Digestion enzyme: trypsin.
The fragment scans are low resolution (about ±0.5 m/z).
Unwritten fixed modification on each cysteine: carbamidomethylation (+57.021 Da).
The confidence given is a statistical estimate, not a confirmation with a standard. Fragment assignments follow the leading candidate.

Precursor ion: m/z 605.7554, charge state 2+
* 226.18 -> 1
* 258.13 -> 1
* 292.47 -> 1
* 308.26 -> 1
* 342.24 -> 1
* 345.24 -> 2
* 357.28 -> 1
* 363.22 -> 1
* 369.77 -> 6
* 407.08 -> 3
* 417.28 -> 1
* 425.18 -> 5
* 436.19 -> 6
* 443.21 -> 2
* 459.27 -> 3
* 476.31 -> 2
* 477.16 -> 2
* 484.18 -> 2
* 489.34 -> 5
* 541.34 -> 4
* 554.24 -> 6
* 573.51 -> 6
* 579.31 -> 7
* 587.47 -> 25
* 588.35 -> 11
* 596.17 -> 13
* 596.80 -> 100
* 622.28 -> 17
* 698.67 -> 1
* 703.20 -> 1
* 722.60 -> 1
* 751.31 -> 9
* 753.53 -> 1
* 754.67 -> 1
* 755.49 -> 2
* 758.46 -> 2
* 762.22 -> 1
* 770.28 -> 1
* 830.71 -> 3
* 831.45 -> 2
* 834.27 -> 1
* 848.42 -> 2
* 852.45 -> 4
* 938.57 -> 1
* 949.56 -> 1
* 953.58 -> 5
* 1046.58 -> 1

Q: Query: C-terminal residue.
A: The residue is lysine (K).

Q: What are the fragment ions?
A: [(436.19, "y3+"), (622.28, "y4+"), (751.31, "y5+"), (852.45, "y6+"), (443.21, "b4-NH3+"), (758.46, "b6-NH3+"), (596.80, "p-H2O++")]

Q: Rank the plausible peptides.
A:
- QETTEWCEK	99%

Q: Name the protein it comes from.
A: Zinc-type alcohol dehydrogenase-like protein SAV2186 (SAV2186, P63475), residues 183 to 191.

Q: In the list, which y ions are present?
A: y3, y4, y5 and y6.